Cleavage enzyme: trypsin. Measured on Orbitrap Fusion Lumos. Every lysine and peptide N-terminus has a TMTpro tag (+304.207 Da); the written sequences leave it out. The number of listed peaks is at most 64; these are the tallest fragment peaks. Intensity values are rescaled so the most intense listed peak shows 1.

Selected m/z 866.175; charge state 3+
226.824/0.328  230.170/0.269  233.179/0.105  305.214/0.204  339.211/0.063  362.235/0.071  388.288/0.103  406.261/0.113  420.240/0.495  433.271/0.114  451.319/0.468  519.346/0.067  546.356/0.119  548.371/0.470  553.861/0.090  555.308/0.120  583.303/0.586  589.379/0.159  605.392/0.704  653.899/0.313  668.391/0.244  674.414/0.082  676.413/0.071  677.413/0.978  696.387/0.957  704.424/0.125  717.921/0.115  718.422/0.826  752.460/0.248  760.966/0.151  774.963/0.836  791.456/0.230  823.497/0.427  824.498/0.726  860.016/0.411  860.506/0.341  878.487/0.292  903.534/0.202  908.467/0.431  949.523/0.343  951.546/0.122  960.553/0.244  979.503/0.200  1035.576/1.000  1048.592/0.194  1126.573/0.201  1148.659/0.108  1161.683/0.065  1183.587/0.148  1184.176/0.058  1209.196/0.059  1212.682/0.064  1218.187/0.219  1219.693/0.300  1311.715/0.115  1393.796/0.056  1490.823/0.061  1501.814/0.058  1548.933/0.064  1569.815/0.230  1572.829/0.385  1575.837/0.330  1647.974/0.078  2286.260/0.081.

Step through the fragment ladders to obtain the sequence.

The precursor m/z of 866.175 at charge 3+ translates to a neutral mass of 2595.503 Da.

y series from the C-terminal end, starting value H2O + H+ (19.018):
y1 451.319: +432.301 = K(+304.21)
y3 677.413: +226.094 = possibly E + P (order not shown)
y4 791.456: +114.043 = N
y5 878.487: +87.031 = S
y6 949.523: +71.036 = A
y7 1048.592: +99.069 = V
y8 1161.683: +113.091 = L/I
MH+ minus the last y ion: 1434.83 = a gap, not read here

b series, reading in from the N-terminus, initial value a proton (1.007):
b1 362.235: +361.228 = G with the terminal +304.21
b2 433.271: +71.036 = A
b3 546.356: +113.085 = L/I
b4 674.414: +128.058 = Q
b ion 1548.933: +874.519 = a gap, not read here

From b 674.414, y 1161.683 and the neutral mass: 761.42 = a gap, not read here

These singly charged ions give only part of the sequence: GALQ<gap 761.42>LVASN<gap 226.094>K. Leu and Ile weigh the same, so both are written L.

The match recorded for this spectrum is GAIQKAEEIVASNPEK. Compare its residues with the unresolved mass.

761.42: K[TMTpro]AEE, 761.424 by calculation
226.094: PE, 226.095 by calculation
The peptide's calculated mass is 2595.505 Da.

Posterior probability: 99%
Ions assigned:
451.319 → y1
677.413 → y3
339.211 → y3^2+
791.456 → y4
878.487 → y5
949.523 → y6
1048.592 → y7
1161.683 → y8
362.235 → b1
433.271 → b2
546.356 → b3
674.414 → b4
553.861 → b5^2+
589.379 → b6^2+
653.899 → b7^2+
718.422 → b8^2+
1548.933 → b9
774.963 → b9^2+
1647.974 → b10
824.498 → b10^2+
860.016 → b11^2+
903.534 → b12^2+
960.553 → b13^2+
951.546 → b13-H2O^2+
860.506 → precursor-NH3^3+
305.214 → cleaved tag
Looks chimeric with: DYLPDAFGPK (2+, m/z 865.98): y2 548.371, b2 583.303, y3 605.392, b3 696.387, y4 752.460, y5 823.497, b5 908.467, b6 979.503, y7 1035.576, b7 1126.573, y8 1148.659, b8 1183.587, y9 1311.715